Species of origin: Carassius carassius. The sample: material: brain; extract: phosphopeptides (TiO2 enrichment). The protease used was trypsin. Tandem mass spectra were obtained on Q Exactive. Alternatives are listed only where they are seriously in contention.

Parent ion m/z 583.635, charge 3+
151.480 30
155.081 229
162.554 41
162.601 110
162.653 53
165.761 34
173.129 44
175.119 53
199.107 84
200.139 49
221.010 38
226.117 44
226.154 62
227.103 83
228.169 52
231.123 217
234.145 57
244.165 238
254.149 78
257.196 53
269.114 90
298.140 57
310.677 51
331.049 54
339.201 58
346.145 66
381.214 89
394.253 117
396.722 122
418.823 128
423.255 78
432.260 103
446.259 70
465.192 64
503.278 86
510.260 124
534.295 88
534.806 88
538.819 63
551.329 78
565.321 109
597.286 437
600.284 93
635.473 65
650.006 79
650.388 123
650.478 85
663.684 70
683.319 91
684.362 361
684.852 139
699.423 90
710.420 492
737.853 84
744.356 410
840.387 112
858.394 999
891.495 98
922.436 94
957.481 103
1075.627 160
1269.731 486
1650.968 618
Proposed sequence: KKHPEATVNFSEFSK (confidence 99%)
Mods: none
Molecular formula: C79H121N21O24
Calculated mass: 1747.8893 Da
Matched intensity: 37%
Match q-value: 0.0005
Measured neutral mass: 1747.883 Da
Order taken from the database: P4-E5, A6-T7, S14-K15
Peak annotations: y2 = 234.145, b2 = 257.196, int. PEA = 298.140, b5(2+) = 310.677, y3 = 381.214, b3 = 394.253, b7(2+) = 396.722, b8(2+) = 446.259, b9(2+) = 503.278, y4 = 510.260, y5 = 597.286, b12(2+) = 684.852, y13-H2O(2+) = 737.853, y6 = 744.356, y7-H2O = 840.387, y7 = 858.394, b8 = 891.495, y8 = 957.481